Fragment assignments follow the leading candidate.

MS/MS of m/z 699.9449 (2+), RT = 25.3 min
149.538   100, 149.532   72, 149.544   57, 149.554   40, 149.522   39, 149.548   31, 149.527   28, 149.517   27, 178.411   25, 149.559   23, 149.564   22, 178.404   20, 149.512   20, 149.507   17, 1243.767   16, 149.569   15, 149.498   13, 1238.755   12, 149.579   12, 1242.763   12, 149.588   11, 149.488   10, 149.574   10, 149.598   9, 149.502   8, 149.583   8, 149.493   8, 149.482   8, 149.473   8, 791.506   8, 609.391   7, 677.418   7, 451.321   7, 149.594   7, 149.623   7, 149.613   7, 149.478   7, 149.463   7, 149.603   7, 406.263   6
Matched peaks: b1 at 406.263 | y1 at 451.321 | y3 at 609.391 | b4 at 677.418
Top hit: (+304.21)-TVTAISAK(+304.21)
P(correct): 0.55
Measured neutral mass: 1397.875 Da

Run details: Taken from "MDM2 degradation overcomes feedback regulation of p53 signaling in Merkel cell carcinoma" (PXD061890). Species of origin: Homo sapiens. enzyme=trypsin. Setup: Orbitrap Fusion Lumos, HCD.